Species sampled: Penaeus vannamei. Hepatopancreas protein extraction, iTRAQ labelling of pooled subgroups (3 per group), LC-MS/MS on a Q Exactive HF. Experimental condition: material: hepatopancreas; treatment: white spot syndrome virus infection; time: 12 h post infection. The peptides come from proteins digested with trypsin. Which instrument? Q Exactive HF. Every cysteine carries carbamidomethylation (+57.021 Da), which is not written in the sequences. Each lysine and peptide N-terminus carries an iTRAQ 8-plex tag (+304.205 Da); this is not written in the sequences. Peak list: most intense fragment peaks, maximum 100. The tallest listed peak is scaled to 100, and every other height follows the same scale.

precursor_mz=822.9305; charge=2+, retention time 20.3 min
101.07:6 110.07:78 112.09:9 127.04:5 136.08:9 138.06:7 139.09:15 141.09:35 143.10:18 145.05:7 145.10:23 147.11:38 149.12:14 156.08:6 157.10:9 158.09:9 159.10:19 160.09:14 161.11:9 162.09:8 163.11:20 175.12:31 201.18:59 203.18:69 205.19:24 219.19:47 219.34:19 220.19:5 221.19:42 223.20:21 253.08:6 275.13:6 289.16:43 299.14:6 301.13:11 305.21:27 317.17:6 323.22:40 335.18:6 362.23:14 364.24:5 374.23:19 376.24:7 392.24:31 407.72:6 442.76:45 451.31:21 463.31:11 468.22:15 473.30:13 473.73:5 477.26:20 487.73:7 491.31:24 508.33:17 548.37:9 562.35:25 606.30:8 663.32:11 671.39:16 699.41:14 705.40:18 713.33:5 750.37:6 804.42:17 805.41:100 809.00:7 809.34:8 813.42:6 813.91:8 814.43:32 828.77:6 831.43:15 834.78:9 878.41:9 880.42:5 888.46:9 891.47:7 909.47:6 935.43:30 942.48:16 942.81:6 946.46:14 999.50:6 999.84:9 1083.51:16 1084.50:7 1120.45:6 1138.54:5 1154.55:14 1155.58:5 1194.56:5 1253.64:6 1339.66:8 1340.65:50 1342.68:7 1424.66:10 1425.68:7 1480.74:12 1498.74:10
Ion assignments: 451.31 (y(1)), 508.33 (y(2)), 671.39 (y(3)), 831.43 (y(4)), 946.46 (y(5)), 473.73 (y(5)^2+), 1083.51 (y(6)), 1154.55 (y(7)), 1253.64 (y(8)), 392.24 (b(1)), 491.31 (b(2)), 562.35 (b(3)), 699.41 (b(4)), 814.43 (b(5)), 407.72 (b(5)^2+), 487.73 (b(6)^2+), 1194.56 (b(8)), 813.42 (y(4)-H2O), 473.30 (b(2)-H2O), 364.24 (a(1)), 463.31 (a(2)), 813.91 (prec-H2O^2+), 110.07 (immonium H), 136.08 (immonium Y)
Best hit: SVAHDCYGK
Est. probability: 0.99
PTMs: only the fixed ones
Molecular formula: C57[13C]14H113N19[15N]2O21S
Calculated monoisotopic mass: 1643.8551 Da
Explained intensity: 24%
Protein match: Putative arylsulfatase B (C7M84_019351, A0A3R7LZ14)
Termini: one end was not made by the enzyme
Residues the ladder does not order: none